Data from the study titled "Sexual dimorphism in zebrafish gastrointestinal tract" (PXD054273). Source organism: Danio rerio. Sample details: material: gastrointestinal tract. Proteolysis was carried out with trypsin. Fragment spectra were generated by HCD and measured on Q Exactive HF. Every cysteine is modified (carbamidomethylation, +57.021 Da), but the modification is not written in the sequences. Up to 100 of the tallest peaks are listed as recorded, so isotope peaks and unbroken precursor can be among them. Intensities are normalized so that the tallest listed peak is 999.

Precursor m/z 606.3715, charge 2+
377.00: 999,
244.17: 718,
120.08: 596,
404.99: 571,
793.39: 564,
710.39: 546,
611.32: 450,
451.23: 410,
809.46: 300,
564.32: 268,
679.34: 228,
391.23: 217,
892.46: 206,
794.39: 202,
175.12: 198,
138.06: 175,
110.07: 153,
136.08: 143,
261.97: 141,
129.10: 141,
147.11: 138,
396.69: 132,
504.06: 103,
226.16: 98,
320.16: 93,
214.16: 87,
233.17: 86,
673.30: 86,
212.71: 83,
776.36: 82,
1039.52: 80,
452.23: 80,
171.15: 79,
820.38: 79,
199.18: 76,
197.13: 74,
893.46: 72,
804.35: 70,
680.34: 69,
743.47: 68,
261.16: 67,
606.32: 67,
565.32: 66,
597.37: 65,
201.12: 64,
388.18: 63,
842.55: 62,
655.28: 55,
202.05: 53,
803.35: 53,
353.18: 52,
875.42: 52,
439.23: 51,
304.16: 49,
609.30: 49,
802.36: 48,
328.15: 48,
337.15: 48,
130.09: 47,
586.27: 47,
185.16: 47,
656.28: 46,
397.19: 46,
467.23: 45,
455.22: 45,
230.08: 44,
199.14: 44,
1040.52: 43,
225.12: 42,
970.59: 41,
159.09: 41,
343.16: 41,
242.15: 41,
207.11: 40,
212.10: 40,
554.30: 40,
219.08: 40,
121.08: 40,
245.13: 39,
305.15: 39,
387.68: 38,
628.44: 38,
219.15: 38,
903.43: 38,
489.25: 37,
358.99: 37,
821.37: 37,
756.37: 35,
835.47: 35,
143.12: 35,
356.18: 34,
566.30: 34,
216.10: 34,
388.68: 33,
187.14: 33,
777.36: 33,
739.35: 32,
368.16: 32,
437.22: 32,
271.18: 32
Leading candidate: QIQVDGLVVLK, probability 90%
PTMs: none; Theoretical neutral mass: 1210.7285 Da; Matched intensity: 8%; Protein: Eukaryotic translation initiation factor 3 subunit H-A (eif3ha, Q6AXJ2); Residues whose order the peaks leave open: Q1-I2, G6-L10
Fragment assignments:
ion	m/z
y1-H2O	129.10
y1-NH3	130.09
y1	147.11
a2	214.16
b2-NH3	225.12
b2	242.15
b3-NH3	353.18
b5-H2O	566.30
p-H2O++	597.37
y6	628.44
y7	743.47
b8-H2O	835.47
y8	842.55
y9	970.59